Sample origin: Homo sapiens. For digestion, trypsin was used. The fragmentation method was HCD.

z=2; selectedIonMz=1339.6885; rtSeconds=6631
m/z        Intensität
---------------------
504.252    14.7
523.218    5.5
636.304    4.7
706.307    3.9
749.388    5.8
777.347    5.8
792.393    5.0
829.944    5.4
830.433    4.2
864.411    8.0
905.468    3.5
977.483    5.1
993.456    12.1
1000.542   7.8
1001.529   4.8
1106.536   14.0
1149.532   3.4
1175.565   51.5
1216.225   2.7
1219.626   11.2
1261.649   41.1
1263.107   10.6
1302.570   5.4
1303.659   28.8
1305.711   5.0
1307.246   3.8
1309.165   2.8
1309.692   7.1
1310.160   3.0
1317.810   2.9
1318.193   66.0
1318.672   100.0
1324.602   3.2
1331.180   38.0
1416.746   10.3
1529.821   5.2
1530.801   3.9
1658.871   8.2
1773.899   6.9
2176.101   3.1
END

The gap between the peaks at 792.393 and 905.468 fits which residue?
A gap of 113.075 fits leucine or isoleucine (L/I), residue mass 113.084.

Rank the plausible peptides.
(+43.01)-LPFYDLLDELIKPTSLASDNSQR (very strong)

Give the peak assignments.
y4 504.252 | y6 706.307 | y7 777.347 | y9 977.483 | y11 1175.565 | y12 1303.659 | y13 1416.746 | y14 1529.821 | y15 1658.871 | y15^2 829.944 | y16 1773.899 | y18^2 1000.542 | y22^2 1261.649 | b6 792.393 | b7 905.468 | b9 1149.532 | prec-NH3^2 1331.180 | int. PFYD 523.218 | int. PFYDL 636.304 | int. PFYDLL 749.388